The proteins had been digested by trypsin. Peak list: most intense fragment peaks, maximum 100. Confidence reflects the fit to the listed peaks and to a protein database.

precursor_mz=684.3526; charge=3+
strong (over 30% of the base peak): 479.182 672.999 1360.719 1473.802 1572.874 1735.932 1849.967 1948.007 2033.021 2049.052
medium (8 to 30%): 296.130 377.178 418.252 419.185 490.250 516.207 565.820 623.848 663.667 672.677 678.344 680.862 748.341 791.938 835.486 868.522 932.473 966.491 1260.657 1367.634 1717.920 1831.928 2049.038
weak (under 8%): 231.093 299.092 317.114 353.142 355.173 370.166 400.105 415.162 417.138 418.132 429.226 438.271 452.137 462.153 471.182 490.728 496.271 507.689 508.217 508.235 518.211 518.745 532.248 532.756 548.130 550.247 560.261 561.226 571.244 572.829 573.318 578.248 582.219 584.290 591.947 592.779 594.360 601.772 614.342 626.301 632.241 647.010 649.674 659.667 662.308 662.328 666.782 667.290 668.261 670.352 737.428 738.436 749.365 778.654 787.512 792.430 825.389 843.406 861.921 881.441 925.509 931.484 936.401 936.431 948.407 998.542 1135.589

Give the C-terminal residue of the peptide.
It is lysine (K).

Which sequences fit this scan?
- NSNYVIDTHTAVAAGVYKK	99%

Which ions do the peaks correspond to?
{"internal-NYV": 377.178, "y8^2": 418.252, "y3": 438.271, "b4-NH3": 462.153, "b4": 479.182, "b5-NH3": 561.226, "y11^2": 572.829, "b5": 578.248, "y5": 594.360, "y12-H2O^2": 614.342, "prec-H2O^3": 678.344, "y13^2": 680.862, "y13": 1360.719, "y14": 1473.802, "y15": 1572.874, "y16-H2O": 1717.920, "y16": 1735.932, "y17": 1849.967}

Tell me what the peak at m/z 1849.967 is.
The annotation at m/z 1849.967 is y17, which stands for the last 17 residues (NYVIDTHTAVAAGVYKK), charge 1+.